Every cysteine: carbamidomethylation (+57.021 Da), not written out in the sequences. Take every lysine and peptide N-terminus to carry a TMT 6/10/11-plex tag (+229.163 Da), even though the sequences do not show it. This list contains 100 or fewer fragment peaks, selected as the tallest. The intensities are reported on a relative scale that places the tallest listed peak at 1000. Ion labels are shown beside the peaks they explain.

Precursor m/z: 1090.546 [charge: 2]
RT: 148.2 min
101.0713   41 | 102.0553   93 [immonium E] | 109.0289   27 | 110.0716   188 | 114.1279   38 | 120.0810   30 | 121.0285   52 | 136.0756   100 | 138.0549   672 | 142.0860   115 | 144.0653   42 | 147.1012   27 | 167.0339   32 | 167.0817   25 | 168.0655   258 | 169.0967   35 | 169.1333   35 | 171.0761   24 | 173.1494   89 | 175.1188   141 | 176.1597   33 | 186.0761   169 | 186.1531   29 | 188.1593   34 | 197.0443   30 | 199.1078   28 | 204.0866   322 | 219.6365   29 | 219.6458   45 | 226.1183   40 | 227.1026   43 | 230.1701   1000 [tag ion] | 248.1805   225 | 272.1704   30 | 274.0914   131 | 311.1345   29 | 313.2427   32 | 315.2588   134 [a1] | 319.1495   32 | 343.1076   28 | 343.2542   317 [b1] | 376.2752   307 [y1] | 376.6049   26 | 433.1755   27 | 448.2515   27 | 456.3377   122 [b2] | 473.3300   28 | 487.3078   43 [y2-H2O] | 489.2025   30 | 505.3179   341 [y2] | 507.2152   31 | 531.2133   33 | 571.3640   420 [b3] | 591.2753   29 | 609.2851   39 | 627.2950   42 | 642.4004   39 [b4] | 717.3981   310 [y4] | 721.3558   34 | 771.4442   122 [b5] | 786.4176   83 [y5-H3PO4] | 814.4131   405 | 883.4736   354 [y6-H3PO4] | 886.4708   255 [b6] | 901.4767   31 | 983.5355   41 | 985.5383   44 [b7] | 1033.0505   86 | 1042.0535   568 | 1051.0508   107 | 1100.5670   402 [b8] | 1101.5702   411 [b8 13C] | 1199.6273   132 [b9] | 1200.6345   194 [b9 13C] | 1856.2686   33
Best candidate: LLDAEDVDVPS[Phospho]PDEK
Posterior probability: 99%
Bonds covered: 12 of 14
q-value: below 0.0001
Measured neutral mass: 2179.077 Da
Residues the ladder does not order: P10-S11, P12-D13

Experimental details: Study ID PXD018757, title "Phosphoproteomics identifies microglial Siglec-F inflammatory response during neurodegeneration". Species: Mus musculus. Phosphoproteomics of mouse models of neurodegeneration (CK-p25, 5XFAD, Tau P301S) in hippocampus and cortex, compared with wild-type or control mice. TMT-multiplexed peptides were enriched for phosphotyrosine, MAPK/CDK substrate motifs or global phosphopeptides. The digestion used trypsin. MS2 fragmentation method: HCD.